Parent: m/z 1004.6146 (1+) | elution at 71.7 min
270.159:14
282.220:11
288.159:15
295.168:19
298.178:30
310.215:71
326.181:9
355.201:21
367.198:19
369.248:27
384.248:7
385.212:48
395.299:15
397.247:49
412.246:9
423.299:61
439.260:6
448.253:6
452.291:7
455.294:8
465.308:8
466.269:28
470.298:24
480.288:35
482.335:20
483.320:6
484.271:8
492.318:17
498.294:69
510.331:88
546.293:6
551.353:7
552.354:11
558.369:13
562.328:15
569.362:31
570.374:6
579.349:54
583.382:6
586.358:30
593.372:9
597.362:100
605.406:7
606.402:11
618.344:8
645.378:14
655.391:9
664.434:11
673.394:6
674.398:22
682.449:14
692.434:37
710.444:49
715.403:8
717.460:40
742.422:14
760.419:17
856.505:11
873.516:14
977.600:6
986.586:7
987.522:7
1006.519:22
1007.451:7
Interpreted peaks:
y2 +YL 295.168
y6 717.460
b3 +SIS 288.159
b4 +P 385.212
b5 +I 498.294
b6 +V 597.362
b7 +L 710.444
b8 +Y 873.516
b4-H2O 367.198
b5-H2O 480.288
b6-H2O 579.349
b7-H2O 692.434
a5 470.298
a6 569.362
a7 682.449
precursor-H2O 986.586
int ISP 298.178
int PIV 310.215
int SPIV 397.247
int PIVL 423.299
int PIVLY 586.358
a6 iso1 570.374
Sequence: SISPIVLYL
Chance of being right: 99%
Modified residues: none | Elemental formula: C49H81N9O13 | Mass error: +11.9 ppm | Intensity explained: 59% | Bonds covered: 6 of 8 | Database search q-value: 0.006 | Protein match: ORM1-like protein 2 (ORMDL2, Q53FV1) | Position in protein: 103-111 | Order not shown by the fragments: S1-S3

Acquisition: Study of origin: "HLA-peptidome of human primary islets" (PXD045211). Taxonomy: Homo sapiens. The study asks how interferon-alpha changes the HLA class I peptide repertoire presented by pancreatic beta cells, relevant to type 1 diabetes. This dataset holds the validation arm: HLA-I-bound peptides eluted from untreated primary human islet preparations from two non-diabetic donors, each injected twice. Experimental condition: material: pancreatic islets; clinical group: non-diabetic donor; treatment: none (untreated); extract: HLA class I-bound peptides (W6/32 immunoprecipitation). Digestion enzyme: none used. The instrument in this experiment was timsTOF SCP.